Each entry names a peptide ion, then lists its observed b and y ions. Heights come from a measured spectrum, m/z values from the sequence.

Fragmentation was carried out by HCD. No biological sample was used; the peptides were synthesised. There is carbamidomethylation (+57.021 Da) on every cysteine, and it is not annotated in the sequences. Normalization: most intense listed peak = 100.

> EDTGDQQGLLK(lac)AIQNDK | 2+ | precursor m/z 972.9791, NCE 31
147.113=19 "y1+"
245.077=16 "b2+"
262.140=30 "y2+"
346.124=10 "b3+"
376.183=54 "y3+"
501.285=1 "y8++"
504.241=71 "y4+"
518.173=8 "b5+"
617.325=69 "y5+"
646.231=7 "b6+"
688.362=100 "y6+"
721.362=2 "b13++"
774.290=12 "b7+"
785.391=3 "b14++"
831.312=8 "b8+"
888.479=82 "y7+"
944.396=3 "b9+"
1001.563=56 "y8+"
1057.480=8 "b10+"
1114.647=22 "y9+"
1171.668=80 "y10+"
1257.596=1 "b11+"
1299.727=17 "y11+"
1328.633=5 "b12+"
1427.785=2 "y12+"
1599.834=7 "y14+"

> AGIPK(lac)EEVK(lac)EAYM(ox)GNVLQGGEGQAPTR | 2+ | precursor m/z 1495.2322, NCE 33
175.119=47 "y1+"
373.219=52 "y3+"
629.337=41 "y6+"
872.422=89 "y9+"
1000.481=78 "y10+"
1113.565=52 "y11+"
1383.698=100 "y14+"

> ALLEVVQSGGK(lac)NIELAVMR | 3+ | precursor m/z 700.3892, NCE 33
175.119=100 "y1+"
185.128=18 "b2+"
298.213=5 "b3+"
306.159=8 "y2+"
405.228=5 "y3+"
427.255=8 "b4+"
476.265=8 "y4+"
526.324=10 "b5+"
589.349=11 "y5+"
718.392=27 "y6+"
945.519=15 "y8+"
1346.710=5 "y12+"

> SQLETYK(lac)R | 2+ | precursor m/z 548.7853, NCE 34
175.119=26 "y1+"
216.098=66 "b2+"
320.177=1 "y4++"
329.182=8 "b3+"
375.235=6 "y2+"
538.298=15 "y3+"
639.346=46 "y4+"
768.389=61 "y5+"
881.473=100 "y6+"

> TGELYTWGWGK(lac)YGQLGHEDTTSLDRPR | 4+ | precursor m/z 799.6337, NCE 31
159.076=39 "b2+"
175.119=61 "y1+"
214.640=16 "y3++"
272.172=14 "y2+"
288.119=100 "b3+"
372.212=14 "y6++"
401.203=50 "b4+"
422.735=7 "y7++"
473.259=10 "y8++"
499.587=23 "y13+++"
530.773=20 "y9++"
561.280=5 "y15+++"
615.634=38 "y16+++"
663.823=5 "y11++"
682.340=54 "y17+++"
692.334=19 "y12++"
743.416=7 "y6+"
763.373=11 "y19+++"
782.380=74 "y20+++"
812.906=4 "y14++"
841.416=43 "y15++"
850.391=28 "b14++"
878.089=16 "y22+++"
922.948=37 "y16++"
945.511=4 "y8+"
970.139=15 "y24+++"
1051.517=86 "y18++"
1068.495=4 "b18++"
1144.556=4 "y19++"
1173.067=64 "y20++"
1351.632=7 "b11+"